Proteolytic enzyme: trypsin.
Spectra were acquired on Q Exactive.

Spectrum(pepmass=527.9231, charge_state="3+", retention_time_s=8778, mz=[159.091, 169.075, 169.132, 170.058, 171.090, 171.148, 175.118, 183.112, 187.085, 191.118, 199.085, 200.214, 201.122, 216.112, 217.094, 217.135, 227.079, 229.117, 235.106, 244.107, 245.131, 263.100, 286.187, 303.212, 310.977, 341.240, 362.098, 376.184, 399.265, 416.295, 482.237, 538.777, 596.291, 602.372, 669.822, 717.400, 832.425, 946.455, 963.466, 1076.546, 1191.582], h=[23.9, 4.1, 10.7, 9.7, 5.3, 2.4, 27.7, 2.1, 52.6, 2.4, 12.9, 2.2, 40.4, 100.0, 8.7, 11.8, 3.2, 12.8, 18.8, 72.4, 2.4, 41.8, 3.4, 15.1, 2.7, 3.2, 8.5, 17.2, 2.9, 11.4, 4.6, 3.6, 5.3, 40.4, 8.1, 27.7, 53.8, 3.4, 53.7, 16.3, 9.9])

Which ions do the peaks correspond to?
y1 175.12, y2 303.21, y3 416.30, y4 602.37, y5 717.40, y6 832.43, y7 963.47, y7++ 482.24, y8 1076.55, y8++ 538.78, y9 1191.58, y9++ 596.29, y10++ 669.82, b2 244.11, y2-NH3 286.19, y3-NH3 399.27, a2 216.11, int(DL-CO) 201.12, int(LM-CO) 217.14, int(DL) 229.12, int(FD-CO) 235.11, int(LM) 245.13, int(FD) 263.10, int(MDD) 362.10, int(FDL) 376.18, immonium W 159.09

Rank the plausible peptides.
1) GWFDLMDDWLKR, 0.99

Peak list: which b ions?
b2.

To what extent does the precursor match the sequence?
Calculated m/z 527.9221 implies an error of +1.8 ppm.

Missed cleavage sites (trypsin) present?
Missed cleavages: 1; C-terminal to K11.